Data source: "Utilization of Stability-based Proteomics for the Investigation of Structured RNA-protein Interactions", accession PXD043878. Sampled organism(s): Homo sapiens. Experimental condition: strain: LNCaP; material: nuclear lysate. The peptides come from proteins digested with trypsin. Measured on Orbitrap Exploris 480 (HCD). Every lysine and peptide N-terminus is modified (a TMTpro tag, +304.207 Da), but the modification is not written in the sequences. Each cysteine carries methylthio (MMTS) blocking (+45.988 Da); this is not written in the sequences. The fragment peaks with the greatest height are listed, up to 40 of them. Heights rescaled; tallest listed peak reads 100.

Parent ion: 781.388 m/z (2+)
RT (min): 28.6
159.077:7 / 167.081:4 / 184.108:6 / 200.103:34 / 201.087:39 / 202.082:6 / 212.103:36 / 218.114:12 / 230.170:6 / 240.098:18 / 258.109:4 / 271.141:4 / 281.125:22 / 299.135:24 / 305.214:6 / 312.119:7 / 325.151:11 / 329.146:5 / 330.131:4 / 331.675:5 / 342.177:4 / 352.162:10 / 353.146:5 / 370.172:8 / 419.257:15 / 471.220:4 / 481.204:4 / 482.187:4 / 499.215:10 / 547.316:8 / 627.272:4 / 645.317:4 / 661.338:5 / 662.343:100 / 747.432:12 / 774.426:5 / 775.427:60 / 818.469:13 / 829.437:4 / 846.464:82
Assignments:
218.114 y2
419.257 b1
547.316 b2
662.343 b3
775.427 b4
846.464 b5
200.103 y2-H2O
201.087 y2-NH3
329.146 y3-H2O
330.131 y3-NH3
645.317 b3-NH3
829.437 b5-NH3
747.432 a4
818.469 a5
159.077 SA internal
184.108 PN-CO internal
202.082 NS internal
212.103 PN internal
240.098 EQ-H2O internal
258.109 EQ internal
281.125 PNS-H2O internal
299.135 PNS internal
370.172 APNS internal
499.215 PNSAE internal
627.272 PNSAEQ internal
305.214 tag ion
Candidate: NQDLAPNSAEQA
Certainty: very high
Runners-up: none close
PTMs: only the fixed ones | Formula: C58[13C]7H105N17[15N]2O25 | Matched intensity: 88% | Taxon: Homo sapiens | Precursor neutral mass: 1560.761 Da | Peptide ends: one end was not made by the enzyme | Order not shown by the fragments: P6-E10, Q11-A12